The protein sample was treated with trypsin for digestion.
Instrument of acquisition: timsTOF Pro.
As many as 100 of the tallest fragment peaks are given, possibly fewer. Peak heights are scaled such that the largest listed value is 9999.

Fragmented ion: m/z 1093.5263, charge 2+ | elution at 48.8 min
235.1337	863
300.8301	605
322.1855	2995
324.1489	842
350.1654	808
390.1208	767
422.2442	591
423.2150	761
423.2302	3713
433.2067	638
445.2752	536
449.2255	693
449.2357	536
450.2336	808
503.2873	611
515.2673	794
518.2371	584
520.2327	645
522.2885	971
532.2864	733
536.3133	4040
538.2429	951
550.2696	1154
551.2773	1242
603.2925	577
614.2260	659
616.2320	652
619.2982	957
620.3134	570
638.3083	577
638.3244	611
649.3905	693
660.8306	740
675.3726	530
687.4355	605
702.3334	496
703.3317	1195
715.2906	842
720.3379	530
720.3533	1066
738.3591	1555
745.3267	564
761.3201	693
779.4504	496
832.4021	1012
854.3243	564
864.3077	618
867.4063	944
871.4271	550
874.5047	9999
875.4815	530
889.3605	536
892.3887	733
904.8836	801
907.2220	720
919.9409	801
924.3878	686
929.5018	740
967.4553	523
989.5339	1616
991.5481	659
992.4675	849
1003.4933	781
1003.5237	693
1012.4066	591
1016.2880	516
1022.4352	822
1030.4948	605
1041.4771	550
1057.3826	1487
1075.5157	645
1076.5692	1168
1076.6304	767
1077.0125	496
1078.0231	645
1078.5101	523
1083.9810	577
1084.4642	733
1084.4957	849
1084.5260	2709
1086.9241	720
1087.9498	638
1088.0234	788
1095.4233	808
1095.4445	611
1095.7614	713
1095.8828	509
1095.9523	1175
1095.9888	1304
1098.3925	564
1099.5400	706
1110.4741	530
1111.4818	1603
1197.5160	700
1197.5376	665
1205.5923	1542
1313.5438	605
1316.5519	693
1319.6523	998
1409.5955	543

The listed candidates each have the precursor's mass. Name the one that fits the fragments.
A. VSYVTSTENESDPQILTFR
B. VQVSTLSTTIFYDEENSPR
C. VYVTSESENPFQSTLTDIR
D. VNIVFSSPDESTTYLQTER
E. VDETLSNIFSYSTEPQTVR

A
Ion types: b and y; matched: 16 for A, 0 for B, 0 for C, 1 for D and 2 for E.

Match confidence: 99%
Identified fragments: 322.19: y2, 350.17: b3, 423.23: y3, 449.24: b4, 536.31: y4, 619.30: b6-H2O, 649.39: y5, 720.35: b7-H2O, 738.36: b7, 867.41: b8, 874.50: y7, 989.53: y8, 1076.57: y9, 1084.53: precursor-H2O++, 1110.47: b10, 1197.54: b11, 1205.59: y10, 1319.65: y11, 1409.60: b13